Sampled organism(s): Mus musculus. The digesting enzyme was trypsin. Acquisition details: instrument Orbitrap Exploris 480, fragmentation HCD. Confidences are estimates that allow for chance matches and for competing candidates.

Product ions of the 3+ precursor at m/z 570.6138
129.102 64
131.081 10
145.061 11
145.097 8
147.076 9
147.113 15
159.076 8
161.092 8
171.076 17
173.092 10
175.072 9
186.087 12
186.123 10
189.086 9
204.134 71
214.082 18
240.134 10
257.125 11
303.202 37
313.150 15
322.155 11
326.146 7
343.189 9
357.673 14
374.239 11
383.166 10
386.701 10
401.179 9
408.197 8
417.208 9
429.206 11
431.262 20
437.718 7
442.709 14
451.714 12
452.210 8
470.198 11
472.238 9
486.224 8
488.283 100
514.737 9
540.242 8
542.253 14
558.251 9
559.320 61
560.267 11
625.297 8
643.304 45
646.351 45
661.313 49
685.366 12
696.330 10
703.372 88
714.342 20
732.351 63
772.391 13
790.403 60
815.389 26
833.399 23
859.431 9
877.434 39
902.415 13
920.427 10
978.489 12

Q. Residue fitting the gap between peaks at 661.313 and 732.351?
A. A residue mass of 71.037, that of alanine (A), matches the observed gap of 71.038.

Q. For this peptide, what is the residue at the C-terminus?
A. Lysine (K).

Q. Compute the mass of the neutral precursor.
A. Applying (m/z − 1.00728) × 3 yields 1708.820 Da.

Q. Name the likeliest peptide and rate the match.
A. KEGTGSTATSSGSAGGAVGK 99%

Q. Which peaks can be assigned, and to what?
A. y1-H2O 129.102, GT-CO internal 131.081, GS internal 145.061, TA-CO internal 145.097, SS-CO internal 147.076, y1 147.113, GT internal 159.076, ST-CO internal 161.092, ST-H2O internal 171.076, TA internal 173.092, SS internal 175.072, AGG internal 186.087, y2-H2O 186.123, ST internal 189.086, y2 204.134, b2-H2O 240.134, AGGA internal 257.125, y3 303.202, b7-H2O(2+) 322.155, y9-H2O(2+) 343.189, b8-H2O(2+) 357.673, y4 374.239, y10-H2O(2+) 386.701, b9-H2O(2+) 408.197, y5 431.262, b10-H2O(2+) 451.714, b10-NH3(2+) 452.210, y6 488.283, b6-H2O 542.253, y7 559.320, b6 560.267, b7-H2O 643.304, y8 646.351, b7 661.313, y9-H2O 685.366, y9 703.372, b8-H2O 714.342, b8 732.351, y10-H2O 772.391, y10 790.403, b9-H2O 815.389, b9 833.399, y11-H2O 859.431, y11 877.434, b10-H2O 902.415, b10 920.427, y12 978.489

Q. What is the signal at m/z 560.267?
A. m/z 560.267 represents b6, namely the first 6 residues (KEGTGS), charge 1+.

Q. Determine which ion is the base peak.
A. For m/z 488.283, the assignment is y6: the last 6 residues (GGAVGK), charge 1+.

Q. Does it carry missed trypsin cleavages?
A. missed=1; after K1.